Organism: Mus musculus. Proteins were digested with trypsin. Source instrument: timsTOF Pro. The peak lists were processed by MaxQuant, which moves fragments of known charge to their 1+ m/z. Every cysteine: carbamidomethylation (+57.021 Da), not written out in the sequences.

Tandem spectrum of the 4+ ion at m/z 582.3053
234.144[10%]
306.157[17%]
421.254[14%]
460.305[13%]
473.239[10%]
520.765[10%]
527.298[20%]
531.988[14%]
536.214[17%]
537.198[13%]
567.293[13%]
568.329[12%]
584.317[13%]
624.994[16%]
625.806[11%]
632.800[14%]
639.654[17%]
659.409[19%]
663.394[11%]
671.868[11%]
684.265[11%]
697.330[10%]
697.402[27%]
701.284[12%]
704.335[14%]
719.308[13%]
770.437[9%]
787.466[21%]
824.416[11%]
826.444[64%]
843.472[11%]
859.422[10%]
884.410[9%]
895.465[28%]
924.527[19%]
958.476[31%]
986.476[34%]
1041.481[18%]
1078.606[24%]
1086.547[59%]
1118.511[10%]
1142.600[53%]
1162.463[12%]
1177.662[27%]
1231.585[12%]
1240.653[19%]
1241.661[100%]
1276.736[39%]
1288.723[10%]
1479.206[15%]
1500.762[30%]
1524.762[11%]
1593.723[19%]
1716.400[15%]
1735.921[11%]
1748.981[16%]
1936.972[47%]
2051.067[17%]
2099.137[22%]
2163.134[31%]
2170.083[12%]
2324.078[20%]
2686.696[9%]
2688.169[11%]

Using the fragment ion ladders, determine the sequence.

Precursor at m/z 582.3053 and 4+, hence neutral mass 2325.192 Da.

y ladder from the C-terminus, baseline water + proton = 19.018:
y2 234.144: +215.126 = a gap that may be K + S (this step gives no order)
y ion 659.409: +425.265 = an unassigned stretch
y ion 787.466: +128.057 = Q
y ion 924.527: +137.061 = H
y ion 1142.600: +218.073 = a gap that may be A + M(+15.99), or M + S (this step gives no order)
y ion 1241.661: +99.061 = V
y ion 1500.762: +259.101 = a gap that may be C(+57.02) + V, or M + Q (this step gives no order)
y ion 1936.972: +436.210 = an unassigned stretch
y ion 2163.134: +226.162 = perhaps L/I + L/I
Taking the last y ion from MH+ leaves 163.07 = Y

b series from the N-terminal end, starting value H+ (1.007):
b ion 527.298: +526.291 = an unassigned stretch
b ion 584.317: +57.019 = G
b ion 697.402: +113.085 = L/I
b ion 826.444: +129.042 = E
b ion 986.476: +160.032 = C(+57.02)

The complement of y 1936.972 lies 137.06 from b 527.298: H
The complement of y 1241.661 lies 99.07 from b 986.476: V

The steps fix Y<gap 226.162>HGLECVV<gap 218.073>HQ<gap 425.265><gap 215.126>, where a mass stands for residues that they leave open. L is written for L/I.

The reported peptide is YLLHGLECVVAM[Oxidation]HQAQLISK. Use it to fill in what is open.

LL weighs 226.168, for the gap of 226.162.
AM[Oxidation] weighs 218.073, for the gap of 218.073.
AQLI weighs 425.264, for the gap of 425.265.
SK weighs 215.127, for the gap of 215.126.
Whole peptide: calculated 2325.197 Da, measured 2325.192.

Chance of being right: 99%
Peak assignments: 234.144 -> y2, 421.254 -> LLHG internal, 527.298 -> b4, 584.317 -> b5, 659.409 -> y6, 697.402 -> b6, 770.437 -> y7-NH3, 787.466 -> y7, 826.444 -> b7, 924.527 -> y8, 958.476 -> a8, 986.476 -> b8, 1142.600 -> y10, 1177.662 -> y11-CH4SO, 1241.661 -> y11, 1276.736 -> y12-CH4SO, 1500.762 -> y13, 1735.921 -> y16-CH4SO, 1936.972 -> y17, 2099.137 -> y19-CH4SO, 2163.134 -> y19